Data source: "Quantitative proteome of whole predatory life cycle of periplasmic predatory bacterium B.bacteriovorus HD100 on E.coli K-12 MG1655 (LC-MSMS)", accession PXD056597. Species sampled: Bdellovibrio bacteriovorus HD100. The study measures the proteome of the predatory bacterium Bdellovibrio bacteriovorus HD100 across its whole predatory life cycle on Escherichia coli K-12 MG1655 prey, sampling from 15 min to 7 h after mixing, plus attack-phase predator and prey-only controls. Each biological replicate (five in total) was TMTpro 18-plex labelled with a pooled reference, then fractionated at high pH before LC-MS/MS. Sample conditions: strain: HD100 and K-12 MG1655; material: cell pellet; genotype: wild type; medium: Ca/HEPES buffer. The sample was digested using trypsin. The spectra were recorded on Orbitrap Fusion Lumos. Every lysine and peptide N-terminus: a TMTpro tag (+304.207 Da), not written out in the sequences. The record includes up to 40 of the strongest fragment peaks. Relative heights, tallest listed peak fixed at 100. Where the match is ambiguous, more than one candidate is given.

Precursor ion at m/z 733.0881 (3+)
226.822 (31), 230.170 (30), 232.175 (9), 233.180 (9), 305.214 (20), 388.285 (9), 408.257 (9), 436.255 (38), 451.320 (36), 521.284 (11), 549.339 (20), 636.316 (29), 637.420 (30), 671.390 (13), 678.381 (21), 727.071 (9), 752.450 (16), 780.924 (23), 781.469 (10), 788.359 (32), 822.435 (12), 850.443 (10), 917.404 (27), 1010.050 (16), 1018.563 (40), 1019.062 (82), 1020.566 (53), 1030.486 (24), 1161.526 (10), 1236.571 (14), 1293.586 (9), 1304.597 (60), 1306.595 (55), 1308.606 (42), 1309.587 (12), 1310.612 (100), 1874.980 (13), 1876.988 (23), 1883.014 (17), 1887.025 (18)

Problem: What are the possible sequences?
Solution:
- TDDLTYKDSVK, 0.99

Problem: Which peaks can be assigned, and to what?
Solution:
cleaved tag 305.21
y1 451.32
b2 521.28
b3 636.32
y3 637.42
y4 752.45
b8²⁺ 780.92
y8²⁺ 781.47
b5 850.44

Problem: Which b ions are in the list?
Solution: b2, b3, b5 and b8.

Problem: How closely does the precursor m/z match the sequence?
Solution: m/z (calc) = 733.0893; error = -1.6 ppm.

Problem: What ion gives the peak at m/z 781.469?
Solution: m/z 781.469 is due to y8²⁺, that is, the last 8 residues (LTYKDSVK), charge 2+.